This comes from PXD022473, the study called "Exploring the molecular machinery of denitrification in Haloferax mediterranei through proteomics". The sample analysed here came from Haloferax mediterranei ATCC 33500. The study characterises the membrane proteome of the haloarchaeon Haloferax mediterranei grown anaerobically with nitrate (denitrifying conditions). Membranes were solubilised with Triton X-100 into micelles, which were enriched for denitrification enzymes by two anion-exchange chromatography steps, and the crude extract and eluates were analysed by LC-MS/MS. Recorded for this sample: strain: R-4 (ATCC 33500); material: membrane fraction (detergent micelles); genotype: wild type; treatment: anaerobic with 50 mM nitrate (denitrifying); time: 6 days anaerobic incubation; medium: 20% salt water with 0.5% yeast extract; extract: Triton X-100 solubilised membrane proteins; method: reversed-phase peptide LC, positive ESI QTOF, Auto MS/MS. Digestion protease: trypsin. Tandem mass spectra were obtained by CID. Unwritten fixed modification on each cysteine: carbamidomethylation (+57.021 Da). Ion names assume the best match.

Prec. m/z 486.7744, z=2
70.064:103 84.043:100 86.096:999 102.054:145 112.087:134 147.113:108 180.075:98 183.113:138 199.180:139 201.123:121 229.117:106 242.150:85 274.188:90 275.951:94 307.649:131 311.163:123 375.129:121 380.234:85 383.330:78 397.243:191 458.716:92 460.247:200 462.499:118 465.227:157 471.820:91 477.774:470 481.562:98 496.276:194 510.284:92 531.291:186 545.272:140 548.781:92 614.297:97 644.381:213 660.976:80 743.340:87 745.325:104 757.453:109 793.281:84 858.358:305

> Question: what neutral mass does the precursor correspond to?
Neutral mass = 2 × (m/z − 1.00728) = 971.534 Da.

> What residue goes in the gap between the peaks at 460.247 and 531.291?
The gap comes to 71.044. The residue that fits is alanine (A), residue mass 71.037.

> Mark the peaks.
274.188 y2+
460.247 y4+
531.291 y5+
644.381 y6+
757.453 y7+
496.276 b5-NH3+
477.774 precursor-H2O++
242.150 LAG internal
84.043 E-H2O immonium
86.096 L/I immonium
102.054 E immonium
112.087 R-NH3 immonium

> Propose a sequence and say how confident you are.
QSILAGEVR
P(correct): 90%